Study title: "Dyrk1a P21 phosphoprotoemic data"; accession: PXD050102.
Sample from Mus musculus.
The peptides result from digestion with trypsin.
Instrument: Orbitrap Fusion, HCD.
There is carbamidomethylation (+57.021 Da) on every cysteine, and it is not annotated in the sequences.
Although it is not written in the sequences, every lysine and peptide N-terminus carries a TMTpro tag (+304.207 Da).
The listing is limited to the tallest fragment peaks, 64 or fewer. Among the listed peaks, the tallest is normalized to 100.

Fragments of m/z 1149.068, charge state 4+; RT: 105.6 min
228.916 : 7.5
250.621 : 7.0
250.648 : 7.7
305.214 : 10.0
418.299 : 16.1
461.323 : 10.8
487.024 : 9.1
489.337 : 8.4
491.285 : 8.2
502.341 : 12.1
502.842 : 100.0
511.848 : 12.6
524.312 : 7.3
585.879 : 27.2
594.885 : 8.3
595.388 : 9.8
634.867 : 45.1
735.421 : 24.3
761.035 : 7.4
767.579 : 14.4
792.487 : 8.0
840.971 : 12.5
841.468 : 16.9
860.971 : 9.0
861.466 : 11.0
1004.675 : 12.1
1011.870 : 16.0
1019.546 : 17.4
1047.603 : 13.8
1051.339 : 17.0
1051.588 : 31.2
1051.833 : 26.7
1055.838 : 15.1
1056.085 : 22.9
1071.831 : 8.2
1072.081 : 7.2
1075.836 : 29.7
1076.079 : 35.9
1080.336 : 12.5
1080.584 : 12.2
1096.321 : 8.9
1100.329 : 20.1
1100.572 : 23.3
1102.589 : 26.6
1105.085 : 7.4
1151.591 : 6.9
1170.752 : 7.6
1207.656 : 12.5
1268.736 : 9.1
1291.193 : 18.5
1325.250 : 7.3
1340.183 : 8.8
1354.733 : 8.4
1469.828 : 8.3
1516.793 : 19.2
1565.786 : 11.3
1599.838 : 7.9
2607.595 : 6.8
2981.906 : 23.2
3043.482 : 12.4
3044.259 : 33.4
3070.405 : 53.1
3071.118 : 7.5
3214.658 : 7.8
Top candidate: IAKT[Phospho]PS[Phospho]PPEEPSPLPS[Phospho]PTAS[Phospho]PNHTLAPASPAPVRPR (30%); else IAKT[Phospho]PS[Phospho]PPEEPS[Phospho]PLPSPTAS[Phospho]PNHTLAPASPAPVRPR (25%); else IAKT[Phospho]PS[Phospho]PPEEPS[Phospho]PLPS[Phospho]PTASPNHTLAPASPAPVRPR (15%)
Localization is not certain.
Annotated peaks, assuming the first:
228.916 : 7.5 (?)
250.621 : 7.0 (?)
250.648 : 7.7 (?)
305.214 : 10.0 (intact tag)
418.299 : 16.1 (b1)
461.323 : 10.8 (b3^2)
487.024 : 9.1 (?)
489.337 : 8.4 (b2)
491.285 : 8.2 (?)
502.341 : 12.1 (?)
502.842 : 100.0 (b4-98^2)
511.848 : 12.6 (?)
524.312 : 7.3 (y10^2)
585.879 : 27.2 (?)
594.885 : 8.3 (?)
595.388 : 9.8 (?)
634.867 : 45.1 (b6-98^2)
735.421 : 24.3 (y14^2)
761.035 : 7.4 (?)
767.579 : 14.4 (?)
792.487 : 8.0 (y7)
840.971 : 12.5 (y16^2)
841.468 : 16.9 (y16^2 isotope)
860.971 : 9.0 (b10-98^2)
861.466 : 11.0 (b10-98^2 isotope)
1004.675 : 12.1 (b4-98)
1011.870 : 16.0 (?)
1019.546 : 17.4 (?)
1047.603 : 13.8 (y10)
1051.339 : 17.0 (?)
1051.588 : 31.2 (?)
1051.833 : 26.7 (?)
1055.838 : 15.1 (?)
1056.085 : 22.9 (?)
1071.831 : 8.2 (?)
1072.081 : 7.2 (?)
1075.836 : 29.7 (?)
1076.079 : 35.9 (?)
1080.336 : 12.5 (?)
1080.584 : 12.2 (?)
1096.321 : 8.9 (?)
1100.329 : 20.1 (?)
1100.572 : 23.3 (?)
1102.589 : 26.6 (?)
1105.085 : 7.4 (?)
1151.591 : 6.9 (?)
1170.752 : 7.6 (?)
1207.656 : 12.5 (?)
1268.736 : 9.1 (b6-98)
1291.193 : 18.5 (?)
1325.250 : 7.3 (?)
1340.183 : 8.8 (?)
1354.733 : 8.4 (?)
1469.828 : 8.3 (y14)
1516.793 : 19.2 (?)
1565.786 : 11.3 (?)
1599.838 : 7.9 (?)
2607.595 : 6.8 (?)
2981.906 : 23.2 (?)
3043.482 : 12.4 (?)
3044.259 : 33.4 (?)
3070.405 : 53.1 (?)
3071.118 : 7.5 (?)
3214.658 : 7.8 (?)